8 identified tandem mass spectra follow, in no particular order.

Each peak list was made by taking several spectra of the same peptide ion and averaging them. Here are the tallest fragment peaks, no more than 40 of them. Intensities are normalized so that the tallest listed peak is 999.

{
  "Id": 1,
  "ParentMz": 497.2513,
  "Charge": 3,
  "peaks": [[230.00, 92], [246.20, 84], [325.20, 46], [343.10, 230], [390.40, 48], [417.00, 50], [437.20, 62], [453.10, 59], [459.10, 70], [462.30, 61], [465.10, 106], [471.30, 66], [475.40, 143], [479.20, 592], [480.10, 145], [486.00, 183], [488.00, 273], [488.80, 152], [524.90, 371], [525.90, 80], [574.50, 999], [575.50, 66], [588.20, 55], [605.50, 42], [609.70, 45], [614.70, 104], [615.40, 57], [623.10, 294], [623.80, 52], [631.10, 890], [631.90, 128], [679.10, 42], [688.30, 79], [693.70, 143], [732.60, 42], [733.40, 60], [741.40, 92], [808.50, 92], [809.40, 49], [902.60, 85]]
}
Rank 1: NDIVVAHHDNEVK
Match confidence: near certain
Protein match: Uncharacterized solute carrier family 35 member C320.08 (SPCC320.08, O59785)
Residues: 475-487
Order not fixed by the main ion series: A6-H7, H8-E11, V12-K13
Fragment assignments: 246.20 y2; 741.40 y6; 475.40 y8++; 524.90 y9++; 574.50 y10++; 631.10 y11++; 688.30 y12++; 230.00 b2; 343.10 b3; 623.10 b11++; 471.30 y4-H2O; 325.20 b3-H2O

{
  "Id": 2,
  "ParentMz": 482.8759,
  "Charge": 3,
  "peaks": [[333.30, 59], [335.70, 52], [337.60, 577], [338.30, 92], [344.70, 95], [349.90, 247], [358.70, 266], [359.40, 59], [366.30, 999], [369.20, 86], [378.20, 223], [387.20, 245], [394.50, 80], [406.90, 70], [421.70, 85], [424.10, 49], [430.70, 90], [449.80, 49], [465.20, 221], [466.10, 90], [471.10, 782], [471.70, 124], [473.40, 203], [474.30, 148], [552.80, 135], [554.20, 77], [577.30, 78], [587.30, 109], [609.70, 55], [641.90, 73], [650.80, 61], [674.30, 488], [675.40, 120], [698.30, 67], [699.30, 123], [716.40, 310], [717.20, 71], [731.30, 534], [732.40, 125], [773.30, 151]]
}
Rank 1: QHASYEGPDEADK
Match confidence: near certain
Protein match: DNA-directed RNA polymerase I subunit rpa1 (rpa1, P15398)
Residues: 1399-1411
Order not fixed by the main ion series: Q1-S4, D9-E10, A11-K13
Fragment assignments: 333.30 y3; 577.30 y5; 674.30 y6; 337.60 y6++; 731.30 y7; 366.30 y7++; 430.70 y8++; 424.10 b4; 587.30 b5; 716.40 b6; 358.70 b6++; 773.30 b7; 387.20 b7++; 421.70 y8-H2O++; 698.30 b6-H2O; 349.90 b6-H2O++; 378.20 b7-H2O++; 641.90 b12-H2O++; 675.40 y6 isotope; 732.40 y7 isotope

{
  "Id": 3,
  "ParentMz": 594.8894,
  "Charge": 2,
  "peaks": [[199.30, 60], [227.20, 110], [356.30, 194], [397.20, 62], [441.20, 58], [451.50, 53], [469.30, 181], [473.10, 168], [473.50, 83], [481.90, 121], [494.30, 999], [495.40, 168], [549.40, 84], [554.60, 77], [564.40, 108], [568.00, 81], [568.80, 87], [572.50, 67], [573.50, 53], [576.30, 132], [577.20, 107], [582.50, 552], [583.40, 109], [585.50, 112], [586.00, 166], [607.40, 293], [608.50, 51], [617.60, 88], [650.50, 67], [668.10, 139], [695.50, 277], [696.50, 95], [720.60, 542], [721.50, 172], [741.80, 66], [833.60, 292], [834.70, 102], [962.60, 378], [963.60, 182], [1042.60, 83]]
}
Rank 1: LLEIILPHLK
Match confidence: near certain
Protein match: Importin subunit beta-2 (kap104, O14089)
Residues: 411-420
Order not fixed by the main ion series: H8-L9
Fragment assignments: 397.20 y3; 494.30 y4; 607.40 y5; 720.60 y6; 833.60 y7; 962.60 y8; 481.90 y8++; 227.20 b2; 356.30 b3; 469.30 b4; 582.50 b5; 695.50 b6; 1042.60 b9; 451.50 b4-H2O; 564.40 b5-H2O; 199.30 a2; 441.20 a4; 586.00 precursor-H2O++; 495.40 y4 isotope; 583.40 b5 isotope; 608.50 y5 isotope; 696.50 b6 isotope; 721.50 y6 isotope; 834.70 y7 isotope; 963.60 y8 isotope

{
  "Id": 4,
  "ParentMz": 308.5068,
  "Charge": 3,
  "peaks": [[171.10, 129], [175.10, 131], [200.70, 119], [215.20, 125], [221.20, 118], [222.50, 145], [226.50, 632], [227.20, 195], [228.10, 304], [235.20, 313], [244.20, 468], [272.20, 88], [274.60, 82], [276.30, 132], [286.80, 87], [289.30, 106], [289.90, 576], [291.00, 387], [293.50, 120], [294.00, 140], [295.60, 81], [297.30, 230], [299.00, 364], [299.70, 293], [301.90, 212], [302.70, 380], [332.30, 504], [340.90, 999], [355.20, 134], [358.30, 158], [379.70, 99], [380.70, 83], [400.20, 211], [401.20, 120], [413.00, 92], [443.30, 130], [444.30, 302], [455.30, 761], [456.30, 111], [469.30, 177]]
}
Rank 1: SRPQPNPK
Match confidence: very likely
Protein match: Probable rRNA-processing protein ebp2 (ebp2, O13802)
Residues: 272-279
Order not fixed by the main ion series: S1-Q4, N6-K8
Fragment assignments: 358.30 y3; 455.30 y4; 228.10 y4++; 469.30 b4; 235.20 b4++; 227.20 b2-NH3 or y2-NH3; 244.20 y2 or b2; 340.90 y6++ or b6++; 302.70 precursor-H2O+++; 456.30 y4 isotope

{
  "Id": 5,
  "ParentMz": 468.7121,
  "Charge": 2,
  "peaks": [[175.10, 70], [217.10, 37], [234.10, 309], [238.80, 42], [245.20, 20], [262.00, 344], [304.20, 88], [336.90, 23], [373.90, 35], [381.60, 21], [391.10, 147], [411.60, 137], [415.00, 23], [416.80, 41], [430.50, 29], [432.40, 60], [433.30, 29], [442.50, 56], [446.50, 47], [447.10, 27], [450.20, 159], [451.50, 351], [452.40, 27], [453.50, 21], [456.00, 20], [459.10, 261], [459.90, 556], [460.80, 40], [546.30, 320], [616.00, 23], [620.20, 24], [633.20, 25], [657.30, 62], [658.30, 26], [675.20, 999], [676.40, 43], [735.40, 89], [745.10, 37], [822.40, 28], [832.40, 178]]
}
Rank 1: NFENQER
Match confidence: near certain
Protein match: Protein csx2 (csx2, Q9UUE2)
Residues: 763-769
Order not fixed by the main ion series: none
Fragment assignments: 175.10 y1; 304.20 y2; 432.40 y3; 546.30 y4; 675.20 y5; 822.40 y6; 411.60 y6++; 262.00 b2; 391.10 b3; 633.20 b5; 657.30 y5-H2O; 245.20 b2-NH3; 234.10 a2; 459.90 precursor-H2O++

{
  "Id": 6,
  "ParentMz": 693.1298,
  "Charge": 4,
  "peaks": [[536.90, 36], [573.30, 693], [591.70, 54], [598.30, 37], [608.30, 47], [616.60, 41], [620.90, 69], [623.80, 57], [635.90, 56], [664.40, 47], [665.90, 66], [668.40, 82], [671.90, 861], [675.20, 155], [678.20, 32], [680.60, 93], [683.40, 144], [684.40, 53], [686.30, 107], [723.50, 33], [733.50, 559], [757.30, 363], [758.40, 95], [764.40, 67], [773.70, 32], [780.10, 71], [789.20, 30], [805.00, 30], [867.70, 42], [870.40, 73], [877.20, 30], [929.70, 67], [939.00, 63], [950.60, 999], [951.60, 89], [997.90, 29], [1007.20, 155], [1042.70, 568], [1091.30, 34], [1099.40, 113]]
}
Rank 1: LLAFWHVELHLVSPEQLALPDDVK
Match confidence: very likely
Protein match: Multifunctional protein ura1 (ura1, Q09794)
Residues: 2106-2129
Order not fixed by the main ion series: L1-H10, V12-Q16, P20-K24
Fragment assignments: 573.30 y5; 686.30 y6; 757.30 y7; 870.40 y8; 623.80 b10++; 680.60 b11++; 950.60 b16++; 1007.20 b17++; 671.90 b17+++; 1042.70 b18++; 1099.40 b19++; 733.50 b19+++; 668.40 y6-H2O or y18+++; 758.40 y7 isotope

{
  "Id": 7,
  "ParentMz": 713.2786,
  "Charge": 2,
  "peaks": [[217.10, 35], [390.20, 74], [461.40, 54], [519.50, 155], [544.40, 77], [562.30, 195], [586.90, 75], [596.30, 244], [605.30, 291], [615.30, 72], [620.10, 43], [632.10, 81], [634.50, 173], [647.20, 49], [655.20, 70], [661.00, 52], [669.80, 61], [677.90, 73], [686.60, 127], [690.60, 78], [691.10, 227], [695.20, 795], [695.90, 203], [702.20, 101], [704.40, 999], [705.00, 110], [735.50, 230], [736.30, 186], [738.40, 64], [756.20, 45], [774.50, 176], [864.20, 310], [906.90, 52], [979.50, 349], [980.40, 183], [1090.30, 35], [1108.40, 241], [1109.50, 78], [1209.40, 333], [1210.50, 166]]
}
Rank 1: SETEDETDEQDK
Match confidence: near certain
Protein match: Probable intramembrane protease C25B8.17 (SPAC25B8.17, Q9UTA3)
Residues: 280-291
Order not fixed by the main ion series: Q10-K12
Fragment assignments: 390.20 y3; 519.50 y4; 634.50 y5; 735.50 y6; 864.20 y7; 979.50 y8; 1108.40 y9; 1209.40 y10; 605.30 y10++; 669.80 y11++; 217.10 b2; 562.30 b5; 691.10 b6; 596.30 y10-H2O++; 661.00 y11-H2O++; 544.40 b5-H2O; 774.50 b7-H2O; 704.40 precursor-H2O++; 980.40 y8 isotope; 1109.50 y9 isotope; 1210.50 y10 isotope

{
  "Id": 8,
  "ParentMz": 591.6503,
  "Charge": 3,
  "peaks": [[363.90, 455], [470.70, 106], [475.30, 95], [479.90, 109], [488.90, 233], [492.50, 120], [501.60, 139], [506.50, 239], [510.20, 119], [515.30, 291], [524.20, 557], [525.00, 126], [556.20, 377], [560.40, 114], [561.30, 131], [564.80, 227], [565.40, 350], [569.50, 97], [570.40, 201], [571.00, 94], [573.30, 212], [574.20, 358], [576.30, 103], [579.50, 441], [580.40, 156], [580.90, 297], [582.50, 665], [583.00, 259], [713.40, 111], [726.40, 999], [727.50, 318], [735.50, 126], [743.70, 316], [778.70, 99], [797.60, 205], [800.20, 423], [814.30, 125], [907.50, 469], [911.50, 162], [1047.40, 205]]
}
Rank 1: SSLYHVM[Oxidation]AAAPQLQIK
Match confidence: very likely
Protein match: Vacuolar protein sorting-associated protein ist1 (ist1, O74490)
Residues: 92-107
Order not fixed by the main ion series: Y4-M7, P11-Q12, L13-I15
Fragment assignments: 501.60 y4; 726.40 y6; 363.90 y6++; 797.60 y7; 470.70 y9++; 743.70 y13++; 800.20 y14++; 488.90 b9++; 1047.40 b10; 524.20 b10++; 814.30 b15++; 479.90 b9-H2O++; 515.30 b10-H2O++; 727.50 y6 isotope

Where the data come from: The sample is from Schizosaccharomyces pombe. For these spectra the fragmentation method was CID. Fragment masses are of low resolution, good to about 0.5 m/z.